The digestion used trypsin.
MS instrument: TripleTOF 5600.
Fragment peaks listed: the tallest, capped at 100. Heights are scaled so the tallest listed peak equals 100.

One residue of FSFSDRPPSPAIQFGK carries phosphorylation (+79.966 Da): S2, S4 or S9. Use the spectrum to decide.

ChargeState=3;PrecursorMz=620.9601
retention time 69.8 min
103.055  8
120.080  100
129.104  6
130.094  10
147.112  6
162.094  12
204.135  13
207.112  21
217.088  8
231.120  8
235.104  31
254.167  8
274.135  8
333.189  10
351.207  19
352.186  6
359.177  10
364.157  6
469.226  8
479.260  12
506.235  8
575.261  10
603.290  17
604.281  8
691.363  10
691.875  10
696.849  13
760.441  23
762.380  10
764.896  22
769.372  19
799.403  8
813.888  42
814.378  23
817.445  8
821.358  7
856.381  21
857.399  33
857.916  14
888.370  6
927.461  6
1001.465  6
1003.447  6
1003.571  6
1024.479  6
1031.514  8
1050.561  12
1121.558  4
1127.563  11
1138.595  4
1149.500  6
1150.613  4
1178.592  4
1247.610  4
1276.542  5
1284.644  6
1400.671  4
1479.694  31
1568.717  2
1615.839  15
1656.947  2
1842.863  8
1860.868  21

The position is S9, as in FSFSDRPPS[+79.9663]PAIQFGK. It is S9, and not S4, that fits y12++ at 696.849, y9 at 1024.479 and y10 at 1121.558. Agreement with b2 at 235.104, y14++ at 813.888 and y13 at 1479.694 is found for S9 but not for S2.

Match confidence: 0.98
Matched peaks:
immonium F 120.080
y1 147.112
y2 204.135
a2 207.112
b2 235.104
y3-H2O 333.189
y3 351.207
y4 479.260
internal-FSDR 506.235
y13-H3PO4++ 691.363
y12++ 696.849
y7 760.441
y14-H3PO4++ 764.896
y14++ 813.888
y15++ 857.399
b9-H3PO4 1003.447
y9 1024.479
y10 1121.558
b12-H3PO4 1284.644
y13 1479.694
y15-H3PO4 1615.839
precursor 1860.868